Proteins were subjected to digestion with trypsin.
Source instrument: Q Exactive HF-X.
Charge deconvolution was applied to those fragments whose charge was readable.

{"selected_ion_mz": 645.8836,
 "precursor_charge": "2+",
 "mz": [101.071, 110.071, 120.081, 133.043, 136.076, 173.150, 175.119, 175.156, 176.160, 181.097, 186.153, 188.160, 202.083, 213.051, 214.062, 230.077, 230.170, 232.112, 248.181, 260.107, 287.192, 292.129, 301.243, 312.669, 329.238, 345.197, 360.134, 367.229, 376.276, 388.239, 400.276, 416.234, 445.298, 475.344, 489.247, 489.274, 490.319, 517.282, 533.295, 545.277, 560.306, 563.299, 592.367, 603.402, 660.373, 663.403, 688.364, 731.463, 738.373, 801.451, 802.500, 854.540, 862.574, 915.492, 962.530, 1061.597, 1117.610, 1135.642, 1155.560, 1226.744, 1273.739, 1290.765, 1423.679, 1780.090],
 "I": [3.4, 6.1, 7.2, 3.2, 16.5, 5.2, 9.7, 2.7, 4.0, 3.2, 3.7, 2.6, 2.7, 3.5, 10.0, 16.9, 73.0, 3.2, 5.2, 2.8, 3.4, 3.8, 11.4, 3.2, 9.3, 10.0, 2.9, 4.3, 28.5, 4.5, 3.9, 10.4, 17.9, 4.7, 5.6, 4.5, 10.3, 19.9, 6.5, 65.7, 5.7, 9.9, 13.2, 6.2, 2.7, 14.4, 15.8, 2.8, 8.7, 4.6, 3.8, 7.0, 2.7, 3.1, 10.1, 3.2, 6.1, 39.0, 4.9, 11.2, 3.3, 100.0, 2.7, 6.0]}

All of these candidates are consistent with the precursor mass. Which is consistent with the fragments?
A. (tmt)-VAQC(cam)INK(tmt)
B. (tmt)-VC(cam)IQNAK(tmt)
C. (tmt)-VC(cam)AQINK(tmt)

C ((tmt)-VC(cam)AQINK(tmt)). Per candidate, the matched b and y ions number 9 for A, 6 for B and 12 for C.

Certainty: 99%
Peak assignments:
| m/z | ion |
|---|---|
| 1290.77 | parent |
| 230.17 | tag ion |
| 376.28 | y1 |
| 688.36 | b4 |
| 301.24 | a1 |
| 490.32 | y2 |
| 962.53 | y6 |
| 329.24 | b1 |
| 603.40 | y3 |
| 560.31 | b3 |
| 801.45 | b5 |
| 489.27 | b2 |
| 802.50 | y5 |
| 101.07 | imm. Q |
| 133.04 | imm. C(cam) |
| 915.49 | b6 |
| 731.46 | y4 |
| 660.37 | a4 |